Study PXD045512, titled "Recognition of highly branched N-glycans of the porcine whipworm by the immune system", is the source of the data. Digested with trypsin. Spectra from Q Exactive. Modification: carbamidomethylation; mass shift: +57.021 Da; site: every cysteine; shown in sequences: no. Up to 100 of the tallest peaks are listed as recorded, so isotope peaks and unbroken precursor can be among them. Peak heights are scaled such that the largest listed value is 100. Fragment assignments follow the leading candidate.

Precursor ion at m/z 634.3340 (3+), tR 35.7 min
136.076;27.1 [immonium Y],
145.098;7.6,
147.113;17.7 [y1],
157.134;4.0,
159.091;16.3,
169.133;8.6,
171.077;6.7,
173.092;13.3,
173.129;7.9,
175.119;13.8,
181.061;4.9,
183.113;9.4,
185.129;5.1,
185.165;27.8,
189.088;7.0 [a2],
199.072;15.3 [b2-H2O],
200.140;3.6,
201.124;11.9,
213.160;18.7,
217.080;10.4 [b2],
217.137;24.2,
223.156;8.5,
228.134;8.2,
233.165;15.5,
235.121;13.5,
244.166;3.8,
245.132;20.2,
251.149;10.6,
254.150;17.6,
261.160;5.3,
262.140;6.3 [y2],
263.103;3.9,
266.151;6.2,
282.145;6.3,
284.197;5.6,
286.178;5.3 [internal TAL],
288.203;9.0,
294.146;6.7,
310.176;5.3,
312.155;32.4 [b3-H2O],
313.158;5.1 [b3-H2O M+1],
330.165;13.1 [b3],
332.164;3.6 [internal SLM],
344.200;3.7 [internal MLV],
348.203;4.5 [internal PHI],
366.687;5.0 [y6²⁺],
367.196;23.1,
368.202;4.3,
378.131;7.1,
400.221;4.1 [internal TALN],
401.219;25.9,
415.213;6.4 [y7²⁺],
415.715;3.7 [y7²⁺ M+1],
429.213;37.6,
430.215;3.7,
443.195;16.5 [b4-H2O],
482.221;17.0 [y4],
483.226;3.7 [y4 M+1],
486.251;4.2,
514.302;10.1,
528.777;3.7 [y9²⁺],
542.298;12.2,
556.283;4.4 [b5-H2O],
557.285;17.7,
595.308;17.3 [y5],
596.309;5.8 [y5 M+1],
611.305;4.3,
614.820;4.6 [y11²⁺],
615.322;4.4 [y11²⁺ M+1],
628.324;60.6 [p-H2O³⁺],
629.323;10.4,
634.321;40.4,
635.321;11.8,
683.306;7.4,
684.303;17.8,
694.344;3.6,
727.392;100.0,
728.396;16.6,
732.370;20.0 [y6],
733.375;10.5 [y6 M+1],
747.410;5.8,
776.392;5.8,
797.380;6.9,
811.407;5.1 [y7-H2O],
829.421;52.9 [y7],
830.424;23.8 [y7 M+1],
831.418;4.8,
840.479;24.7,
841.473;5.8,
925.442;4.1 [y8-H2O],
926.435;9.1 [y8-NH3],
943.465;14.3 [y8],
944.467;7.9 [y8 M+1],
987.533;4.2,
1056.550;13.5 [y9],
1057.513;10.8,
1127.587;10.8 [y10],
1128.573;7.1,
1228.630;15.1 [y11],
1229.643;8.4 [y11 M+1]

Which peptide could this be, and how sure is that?
ESLMLVTALNPHIGYDK
Match probability: 0.99

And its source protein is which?
fumarate hydratase (M513_11547, A0A085LRI7), residues 1532 to 1548 (not unique: other genes encoding it, 1).

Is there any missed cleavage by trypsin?
It has none.

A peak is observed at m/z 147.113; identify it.
The ion y1 gives the peak at m/z 147.113; it corresponds to the last residue (K), charge 1+.